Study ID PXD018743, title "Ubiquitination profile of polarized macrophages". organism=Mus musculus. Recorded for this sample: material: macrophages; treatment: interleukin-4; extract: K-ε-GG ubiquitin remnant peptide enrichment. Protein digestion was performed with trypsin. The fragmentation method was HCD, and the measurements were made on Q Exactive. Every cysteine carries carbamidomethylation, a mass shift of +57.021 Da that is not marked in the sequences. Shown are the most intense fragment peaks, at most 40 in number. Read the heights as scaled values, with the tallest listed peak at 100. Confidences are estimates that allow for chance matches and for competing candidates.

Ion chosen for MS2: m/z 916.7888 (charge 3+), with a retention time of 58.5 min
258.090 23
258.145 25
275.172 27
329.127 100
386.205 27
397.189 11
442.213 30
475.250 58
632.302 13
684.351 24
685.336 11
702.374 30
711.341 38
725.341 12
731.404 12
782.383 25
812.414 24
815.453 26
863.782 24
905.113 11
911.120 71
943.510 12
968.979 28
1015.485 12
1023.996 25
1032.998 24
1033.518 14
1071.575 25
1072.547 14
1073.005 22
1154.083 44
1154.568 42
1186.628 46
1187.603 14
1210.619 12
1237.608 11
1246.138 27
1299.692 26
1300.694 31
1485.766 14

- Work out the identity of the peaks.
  {"b2": 258.090, "y2-NH3": 258.145, "y2": 275.172, "b3": 329.127, "y3-H2O": 386.205, "b4": 442.213, "y4": 475.250, "b10²⁺": 632.302, "b5": 684.351, "y6": 702.374, "b11²⁺": 725.341, "b6": 812.414, "y7": 815.453, "parent-NH3³⁺": 911.120, "y8": 943.510, "y16²⁺": 968.979, "b16-NH3²⁺": 1015.485, "b16²⁺": 1023.996, "y17²⁺": 1032.998, "y9": 1071.575, "y18²⁺": 1154.083, "y10": 1186.628, "y19²⁺": 1210.619, "b20²⁺": 1237.608, "y20²⁺": 1246.138, "y11": 1299.692, "y11+i": 1300.694, "y12": 1485.766}

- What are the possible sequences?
  CPALK(gg)QAQDHWLDQQLNIAEQK
Reliability: 0.99